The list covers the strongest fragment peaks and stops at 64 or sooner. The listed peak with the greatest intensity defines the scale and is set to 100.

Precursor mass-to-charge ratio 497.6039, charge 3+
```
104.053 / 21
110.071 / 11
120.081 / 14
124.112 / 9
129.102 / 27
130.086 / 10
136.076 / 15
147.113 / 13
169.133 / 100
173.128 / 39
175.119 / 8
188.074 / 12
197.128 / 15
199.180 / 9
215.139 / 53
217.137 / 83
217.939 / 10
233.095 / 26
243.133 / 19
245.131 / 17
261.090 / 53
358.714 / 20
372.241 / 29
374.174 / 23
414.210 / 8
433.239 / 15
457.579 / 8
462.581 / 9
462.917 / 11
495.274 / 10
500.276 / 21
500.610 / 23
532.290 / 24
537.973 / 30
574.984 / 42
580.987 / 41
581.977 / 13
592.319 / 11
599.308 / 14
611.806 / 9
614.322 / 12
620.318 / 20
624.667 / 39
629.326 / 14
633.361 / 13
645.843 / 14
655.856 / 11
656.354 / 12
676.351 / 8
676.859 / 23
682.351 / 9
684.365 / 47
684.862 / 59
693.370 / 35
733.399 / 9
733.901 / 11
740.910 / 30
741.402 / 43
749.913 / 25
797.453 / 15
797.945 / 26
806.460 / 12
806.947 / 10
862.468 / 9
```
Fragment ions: 147.11 -> y1 +K, 433.24 -> y4 +TQG, 633.36 -> y6 +TV, 645.84 -> y11(2+), 614.32 -> b5, 129.10 -> y1-H2O, 130.09 -> y1-NH3, 693.37 -> b6-H2O, 173.13 -> a2, 120.08 -> imm F
Candidate: SLQREPFTVTQGK
ID confidence: leaning
Precursor neutral mass: 1489.790 Da

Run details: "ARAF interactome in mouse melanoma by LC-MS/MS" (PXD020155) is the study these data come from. Material from Mus musculus was analysed. The sample: strain: NRAS-mutated mouse melanoma cells; material: cultured melanoma cells; medium: HAM F-12 with 10% fetal bovine serum; extract: anti-ARAF immunoprecipitation, on-bead tryptic digest. Proteolysis: trypsin. Peptides were fragmented with HCD and the spectra were recorded on Q Exactive HF-X.